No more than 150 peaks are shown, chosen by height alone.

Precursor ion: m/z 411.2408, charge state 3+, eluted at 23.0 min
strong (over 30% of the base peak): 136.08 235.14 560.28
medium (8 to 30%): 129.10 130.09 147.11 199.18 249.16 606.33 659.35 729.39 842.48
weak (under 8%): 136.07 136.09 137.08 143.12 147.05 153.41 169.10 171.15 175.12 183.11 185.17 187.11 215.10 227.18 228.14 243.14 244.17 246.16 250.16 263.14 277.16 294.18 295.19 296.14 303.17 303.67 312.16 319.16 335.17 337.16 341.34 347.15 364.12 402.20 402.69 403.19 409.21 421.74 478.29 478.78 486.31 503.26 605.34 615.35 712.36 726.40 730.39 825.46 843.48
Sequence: YLLLNENKPK, very high, 99%
Mods: none
Chemical formula: C57H94N14O16
Calculated mass: 1230.6972 Da
Precursor error: +2.7 ppm
Share of listed intensity explained: 59%
Neutral mass: 1230.701 Da
Peak identities:
  129.10 y1-H2O+
  130.09 y1-NH3+
  136.08 immonium Y
  137.08 immonium Y isotope
  147.11 y1+
  199.18 internal LL-CO
  227.18 internal LL
  228.14 internal LN
  235.14 y4-NH3++
  243.14 internal NK
  244.17 y2+
  249.16 a2+
  250.16 a2+ isotope
  277.16 b2+
  421.74 y7++
  478.29 y8++
  486.31 y4+
  615.35 y5+
  712.36 y6-NH3+
  729.39 y6+
  730.39 y6+ isotope
  825.46 y7-NH3+
  842.48 y7+
  843.48 y7+ isotope

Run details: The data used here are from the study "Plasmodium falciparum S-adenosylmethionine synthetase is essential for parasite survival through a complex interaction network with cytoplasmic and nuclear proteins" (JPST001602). Recorded for this sample: organism: Plasmodium falciparum; strain: NF54; extract: streptavidin pull-down of biotinylated proteins; method: nanoLC-MS/MS Orbitrap Exploris 480 DDA positive mode. Proteins were proteolysed with trypsin. Peptide fragmentation: HCD.